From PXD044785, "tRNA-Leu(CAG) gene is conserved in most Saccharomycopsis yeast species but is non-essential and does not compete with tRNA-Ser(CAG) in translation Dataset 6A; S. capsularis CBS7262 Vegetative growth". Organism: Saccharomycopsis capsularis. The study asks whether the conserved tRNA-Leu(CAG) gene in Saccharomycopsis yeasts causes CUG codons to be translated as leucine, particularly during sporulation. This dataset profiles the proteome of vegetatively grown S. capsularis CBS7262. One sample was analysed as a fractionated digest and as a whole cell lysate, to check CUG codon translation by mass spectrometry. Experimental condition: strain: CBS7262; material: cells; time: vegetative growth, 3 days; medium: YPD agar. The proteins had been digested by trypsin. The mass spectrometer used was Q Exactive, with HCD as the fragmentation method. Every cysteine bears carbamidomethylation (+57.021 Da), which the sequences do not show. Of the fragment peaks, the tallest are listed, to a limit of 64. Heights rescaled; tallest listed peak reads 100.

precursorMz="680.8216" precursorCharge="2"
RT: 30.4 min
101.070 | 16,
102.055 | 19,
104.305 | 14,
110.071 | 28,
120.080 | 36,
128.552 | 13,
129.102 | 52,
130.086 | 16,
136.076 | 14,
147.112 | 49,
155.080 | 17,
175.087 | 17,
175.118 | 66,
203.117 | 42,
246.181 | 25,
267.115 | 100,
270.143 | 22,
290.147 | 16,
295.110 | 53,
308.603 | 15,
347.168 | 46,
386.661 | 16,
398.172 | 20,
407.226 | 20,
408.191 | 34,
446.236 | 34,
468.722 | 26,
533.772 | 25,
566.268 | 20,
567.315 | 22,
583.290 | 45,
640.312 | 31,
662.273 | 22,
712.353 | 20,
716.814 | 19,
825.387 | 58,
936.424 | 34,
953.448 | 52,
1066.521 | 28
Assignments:
101.070,imm(Q)
110.071,imm(H)
120.080,imm(F)
175.118,y1
267.115,a2
290.147,y2
295.110,b2
347.168,y3
408.191,b3
446.236,y4
468.722,y8-NH3++
533.772,y9++
566.268,y5-NH3
583.290,y5
825.387,y7
936.424,y8-NH3
953.448,y8
1066.521,y9
Best hit: M(ox)FIQNQHVGDR
Est. probability: 0.99
Other contenders: -
Calculated mass: 1359.6354 Da
Error: -4.9 ppm
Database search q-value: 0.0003
Source protein: Phospho-2-dehydro-3-deoxyheptonate aldolase (DASC09_002700, A0AAV5QEU8)
Position in protein: 7-17
Measured neutral mass: 1359.629 Da